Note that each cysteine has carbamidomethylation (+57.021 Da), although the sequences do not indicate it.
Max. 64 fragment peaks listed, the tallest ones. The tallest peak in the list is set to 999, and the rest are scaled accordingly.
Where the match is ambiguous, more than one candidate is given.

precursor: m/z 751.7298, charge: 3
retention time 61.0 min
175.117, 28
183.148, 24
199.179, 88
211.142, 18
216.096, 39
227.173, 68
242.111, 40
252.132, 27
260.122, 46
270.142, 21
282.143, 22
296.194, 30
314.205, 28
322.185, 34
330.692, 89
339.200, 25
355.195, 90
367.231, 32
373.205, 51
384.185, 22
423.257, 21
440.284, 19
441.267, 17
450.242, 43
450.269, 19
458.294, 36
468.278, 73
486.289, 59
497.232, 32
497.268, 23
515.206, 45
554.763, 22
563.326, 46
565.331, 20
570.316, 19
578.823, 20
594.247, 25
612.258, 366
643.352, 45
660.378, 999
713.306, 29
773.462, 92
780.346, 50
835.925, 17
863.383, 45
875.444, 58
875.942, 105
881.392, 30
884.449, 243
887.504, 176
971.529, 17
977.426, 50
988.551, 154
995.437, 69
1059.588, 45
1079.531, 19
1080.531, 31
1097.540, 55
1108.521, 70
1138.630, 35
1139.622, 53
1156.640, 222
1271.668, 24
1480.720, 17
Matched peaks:
ion	m/z
y1	175.117
y2	322.185
y3	450.242
y4	563.326
y5	660.378
y5^2	330.692
y6	773.462
y7	887.504
y8	988.551
y9	1059.588
y10	1156.640
y10^2	578.823
y11	1271.668
y15^2	835.925
y16^2	884.449
b2	227.173
b3	314.205
b5	486.289
b11	1097.540
b15	1480.720
y5-NH3	643.352
y8-NH3	971.529
y10-H2O	1138.630
y10-NH3	1139.622
y10-NH3^2	570.316
y16-H2O^2	875.444
y16-NH3^2	875.942
b3-H2O	296.194
b4-H2O	367.231
b5-H2O	468.278
b6-H2O	565.331
b11-H2O	1079.531
a2	199.179
a5	458.294
int. IP-CO	183.148
int. IP	211.142
int. SQ	216.096
int. SAT-H2O	242.111
int. ATP-H2O	252.132
int. SAT	260.122
int. ATP	270.142
int. PPS	282.143
int. PLQ	339.200
int. LSAT	373.205
int. PATN	384.185
int. PPSSQ	497.232
int. PATNI	497.268
int. PSSQN(+0.98)	515.206
int. PPSSQN(+0.98)	612.258
Matches:
1. LLSATPPSSQN(+0.98)PATNIPLQFR - 90%
2. LLSATPPSSQ(+0.98)NPATNIPLQFR - 10%
The peaks do not settle the modification site.
Calculated monoisotopic mass: 2252.1801 Da
Mass error: -5.6 ppm
Cleavages seen: 15 of 20
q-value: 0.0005
Protein: Neutrophilic granule protein (Ngp, O08692)
Protein positions: 50-70
Protein's organism: Mus musculus
Precursor neutral mass: 2252.168 Da

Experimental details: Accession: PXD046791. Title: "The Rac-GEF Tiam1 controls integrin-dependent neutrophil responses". This one is from Mus musculus. The sample: material: neutrophils; treatment: fMLP; bait GST-Rac1-G15A; extract: GST-Rac1-G15A pull-down, high-pH reversed-phase fractions. Digested with trypsin. MS2 spectra: HCD, acquired on Orbitrap Fusion Lumos.